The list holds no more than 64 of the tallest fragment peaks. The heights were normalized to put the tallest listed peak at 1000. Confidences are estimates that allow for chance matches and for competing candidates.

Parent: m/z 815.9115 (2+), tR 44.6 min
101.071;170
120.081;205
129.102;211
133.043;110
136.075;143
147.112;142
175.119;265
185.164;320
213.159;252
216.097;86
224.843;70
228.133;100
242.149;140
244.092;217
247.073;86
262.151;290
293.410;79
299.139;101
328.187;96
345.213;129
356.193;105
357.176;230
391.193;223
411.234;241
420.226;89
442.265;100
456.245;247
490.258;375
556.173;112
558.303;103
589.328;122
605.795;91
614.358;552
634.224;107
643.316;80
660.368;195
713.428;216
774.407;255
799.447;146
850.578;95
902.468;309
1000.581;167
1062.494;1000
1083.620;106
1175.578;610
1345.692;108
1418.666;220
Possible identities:
1. VLDQLC[+57.0215]QNAVVESR (confidence 0.99)
PTMs: carbamidomethylation on C6; Elemental formula: C67H115N21O24S; Theoretical neutral mass: 1629.8145 Da; Error: -3.7 ppm; Bonds covered: 12 of 13; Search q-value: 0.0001; From protein: Intraflagellar transport protein 122 homolog (LOC116295685, A0A6P8HST2); Residues: 744-757; Measured neutral mass: 1629.808 Da; Residues whose order the peaks leave open: V1-L2
Annotated peaks:
101.071;170 immonium Q
120.081;205 none
129.102;211 none
133.043;110 immonium C(cam)
136.075;143 none
147.112;142 none
175.119;265 y1
185.164;320 a2
213.159;252 b2
216.097;86 internal DQ-CO
224.843;70 none
228.133;100 none
242.149;140 internal QL
244.092;217 internal DQ
247.073;86 none
262.151;290 y2
293.410;79 none
299.139;101 none
328.187;96 b3
345.213;129 none
356.193;105 none
357.176;230 internal LDQ
391.193;223 y3
411.234;241 none
420.226;89 none
442.265;100 none
456.245;247 b4
490.258;375 y4
556.173;112 none
558.303;103 none
589.328;122 y5
605.795;91 none
614.358;552 none
634.224;107 none
643.316;80 y11-H2O++
660.368;195 y6
713.428;216 none
774.407;255 y7
799.447;146 none
850.578;95 none
902.468;309 y8
1000.581;167 none
1062.494;1000 y9
1083.620;106 none
1175.578;610 y10
1345.692;108 none
1418.666;220 y12

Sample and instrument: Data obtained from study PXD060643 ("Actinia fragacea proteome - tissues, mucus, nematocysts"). Taxonomy: Actinia fragacea. The sample: material: nematocysts; extract: SDT buffer protein extract, trypsin digest. Enzyme: trypsin. These spectra were measured on Q Exactive HF.